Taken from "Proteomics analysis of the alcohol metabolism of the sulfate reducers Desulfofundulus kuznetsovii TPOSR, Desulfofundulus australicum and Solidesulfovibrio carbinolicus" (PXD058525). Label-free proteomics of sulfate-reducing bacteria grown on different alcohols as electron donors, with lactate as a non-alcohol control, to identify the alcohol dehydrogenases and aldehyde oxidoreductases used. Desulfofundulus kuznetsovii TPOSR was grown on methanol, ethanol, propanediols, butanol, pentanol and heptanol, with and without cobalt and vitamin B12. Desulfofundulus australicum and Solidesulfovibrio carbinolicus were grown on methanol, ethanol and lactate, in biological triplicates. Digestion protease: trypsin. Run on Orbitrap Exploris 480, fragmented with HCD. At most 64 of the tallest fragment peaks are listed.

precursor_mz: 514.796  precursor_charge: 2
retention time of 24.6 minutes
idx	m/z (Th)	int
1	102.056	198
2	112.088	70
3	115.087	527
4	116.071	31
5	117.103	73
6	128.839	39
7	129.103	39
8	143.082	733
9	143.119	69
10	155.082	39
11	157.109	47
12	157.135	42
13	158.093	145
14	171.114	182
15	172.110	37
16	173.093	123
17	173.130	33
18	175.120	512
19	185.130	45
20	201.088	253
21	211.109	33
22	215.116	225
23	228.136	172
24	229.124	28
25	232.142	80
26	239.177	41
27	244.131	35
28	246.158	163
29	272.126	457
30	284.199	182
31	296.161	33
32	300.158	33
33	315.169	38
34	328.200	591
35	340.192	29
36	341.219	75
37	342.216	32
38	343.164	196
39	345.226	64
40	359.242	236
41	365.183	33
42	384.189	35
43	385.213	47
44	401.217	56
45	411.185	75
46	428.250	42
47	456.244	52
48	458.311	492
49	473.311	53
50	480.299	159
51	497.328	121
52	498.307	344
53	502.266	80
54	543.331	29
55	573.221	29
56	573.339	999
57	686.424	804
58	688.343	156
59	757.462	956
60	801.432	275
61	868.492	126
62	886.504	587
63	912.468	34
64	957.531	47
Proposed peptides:
1) AAEALDVLAR (very high, 99%)
Modifications: none
Elemental formula: C44H77N13O15
Theoretical neutral mass: 1027.5662 Da
Bond coverage: 8 of 9
Precursor neutral mass: 1027.577 Da
Identified fragments: 102.056 imm. E, 112.088 imm. R-NH3, 115.087 a2, 143.082 b2, 157.109 y1-H2O, 157.135 int. AL-CO, 158.093 y1-NH3, 173.093 int. AE-CO, 175.120 y1, 185.130 int. AL, 201.088 int. AE, 244.131 a3, 246.158 y2, 272.126 b3, 284.199 int. VLA, 300.158 int. ALD, 315.169 a4, 342.216 y3-NH3, 343.164 b4, 359.242 y3, 385.213 int. AEAL, 428.250 a5, 456.244 b5, 458.311 y4, 573.339 y5, 686.424 y6, 757.462 y7, 868.492 y8-H2O, 886.504 y8